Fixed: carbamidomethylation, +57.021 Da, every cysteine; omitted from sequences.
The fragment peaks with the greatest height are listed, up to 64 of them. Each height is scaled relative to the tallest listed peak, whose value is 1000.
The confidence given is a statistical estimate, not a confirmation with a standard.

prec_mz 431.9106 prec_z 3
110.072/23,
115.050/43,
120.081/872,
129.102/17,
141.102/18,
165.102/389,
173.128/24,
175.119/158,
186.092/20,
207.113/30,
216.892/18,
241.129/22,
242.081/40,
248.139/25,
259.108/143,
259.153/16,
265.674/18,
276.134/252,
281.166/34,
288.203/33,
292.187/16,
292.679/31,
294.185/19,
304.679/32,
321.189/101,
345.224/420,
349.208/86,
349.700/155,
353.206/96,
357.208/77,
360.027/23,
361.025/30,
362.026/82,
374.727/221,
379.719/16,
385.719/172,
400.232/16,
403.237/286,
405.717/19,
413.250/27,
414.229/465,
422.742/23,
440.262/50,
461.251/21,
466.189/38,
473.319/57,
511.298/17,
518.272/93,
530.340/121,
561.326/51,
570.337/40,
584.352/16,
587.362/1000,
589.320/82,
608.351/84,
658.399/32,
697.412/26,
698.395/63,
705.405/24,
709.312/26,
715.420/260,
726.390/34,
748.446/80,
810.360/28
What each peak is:
imm(H)	110.072
y1	175.119
b2-NH3	241.129
y6²⁺	304.679
y7²⁺	353.206
y4	440.262
y5	511.298
a5	561.326
b5	589.320
y6	608.351
y7	705.405
Match: TRPPHPPAPAPR
Estimated confidence: fairly high, 90%
Mass error: -0.2 ppm; Share of listed intensity explained: 9%; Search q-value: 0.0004; From protein: RING-type E3 ubiquitin transferase (A0A0F7SJJ5); Location: 91-102; Protein's organism: Phaffia rhodozyma; Precursor neutral mass: 1292.710 Da

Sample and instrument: The sample originates from Phaffia rhodozyma. Recorded for this sample: strain: CBS 6938; material: cells; time: 12 h culture; extract: K-ε-GG ubiquitin remnant peptide enrichment. The protease used was trypsin. Fragmentation by HCD; spectra measured on Q Exactive HF-X.